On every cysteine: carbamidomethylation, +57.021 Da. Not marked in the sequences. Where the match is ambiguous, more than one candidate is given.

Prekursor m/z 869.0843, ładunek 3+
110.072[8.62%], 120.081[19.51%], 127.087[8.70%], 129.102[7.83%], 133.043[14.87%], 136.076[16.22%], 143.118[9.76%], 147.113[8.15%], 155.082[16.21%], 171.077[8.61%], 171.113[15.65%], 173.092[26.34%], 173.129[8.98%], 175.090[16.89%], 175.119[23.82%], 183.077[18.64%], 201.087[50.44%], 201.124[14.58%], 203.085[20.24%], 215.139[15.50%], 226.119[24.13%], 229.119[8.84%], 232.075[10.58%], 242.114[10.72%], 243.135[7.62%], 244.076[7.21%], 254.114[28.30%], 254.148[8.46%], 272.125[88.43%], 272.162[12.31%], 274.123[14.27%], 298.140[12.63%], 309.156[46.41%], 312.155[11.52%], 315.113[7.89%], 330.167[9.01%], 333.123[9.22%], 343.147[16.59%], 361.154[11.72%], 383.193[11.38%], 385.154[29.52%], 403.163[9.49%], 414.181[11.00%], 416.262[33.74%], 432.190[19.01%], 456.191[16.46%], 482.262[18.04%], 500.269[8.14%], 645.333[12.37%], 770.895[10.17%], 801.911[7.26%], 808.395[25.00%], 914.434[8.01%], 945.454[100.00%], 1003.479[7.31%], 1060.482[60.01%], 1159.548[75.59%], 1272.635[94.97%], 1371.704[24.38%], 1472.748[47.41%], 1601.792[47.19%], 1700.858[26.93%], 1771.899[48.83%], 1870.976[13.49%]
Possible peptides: {"EAAMACTVAVETVIVDHYNDQLR": "99%"}
Chemical formula: C110H177N31O38S2
Calculated mass: 2604.2312 Da
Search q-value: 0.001
Observed mass: 2604.231 Da
Interpreted peaks:
110.072[8.62%] (immonium H), 120.081[19.51%] (?), 127.087[8.70%] (?), 129.102[7.83%] (?), 133.043[14.87%] (immonium C(cam)), 136.076[16.22%] (immonium Y), 143.118[9.76%] (int VA-28), 147.113[8.15%] (?), 155.082[16.21%] (?), 171.077[8.61%] (?), 171.113[15.65%] (int VA), 173.092[26.34%] (a_2), 173.129[8.98%] (int TV-28), 175.090[16.89%] (int AM-28), 175.119[23.82%] (y_1), 183.077[18.64%] (b_2-18), 201.087[50.44%] (b_2), 201.124[14.58%] (int TV), 203.085[20.24%] (int AM), 215.139[15.50%] (?), 226.119[24.13%] (?), 229.119[8.84%] (int VE), 232.075[10.58%] (int AC), 242.114[10.72%] (?), 243.135[7.62%] (?), 244.076[7.21%] (?), 254.114[28.30%] (b_3-18), 254.148[8.46%] (int TVA-18), 272.125[88.43%] (b_3), 272.162[12.31%] (int TVA), 274.123[14.27%] (int AAM), 298.140[12.63%] (?), 309.156[46.41%] (?), 312.155[11.52%] (int VET-18), 315.113[7.89%] (int ACT-18), 330.167[9.01%] (int VET), 333.123[9.22%] (int ACT), 343.147[16.59%] (?), 361.154[11.72%] (int CTV), 383.193[11.38%] (?), 385.154[29.52%] (b_4-18), 403.163[9.49%] (b_4), 414.181[11.00%] (?), 416.262[33.74%] (y_3), 432.190[19.01%] (int ACTV), 456.191[16.46%] (b_5-18), 482.262[18.04%] (?), 500.269[8.14%] (?), 645.333[12.37%] (y_5), 770.895[10.17%] (?), 801.911[7.26%] (?), 808.395[25.00%] (y_6), 914.434[8.01%] (?), 945.454[100.00%] (y_7), 1003.479[7.31%] (?), 1060.482[60.01%] (y_8), 1159.548[75.59%] (y_9), 1272.635[94.97%] (y_10), 1371.704[24.38%] (y_11), 1472.748[47.41%] (y_12), 1601.792[47.19%] (y_13), 1700.858[26.93%] (y_14), 1771.899[48.83%] (y_15), 1870.976[13.49%] (y_16)

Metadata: Species listed for the study: Spodoptera frugiperda and Trichoplusia ni. Experimental condition: strain: Sf21; material: cells; extract: tryptic peptides, high pH reversed-phase prefractionated; method: MaxQuant Andromeda peak list, HCD FTMS. Digestion was done with trypsin. The software merged each recognised isotope cluster into one peak at charge 1.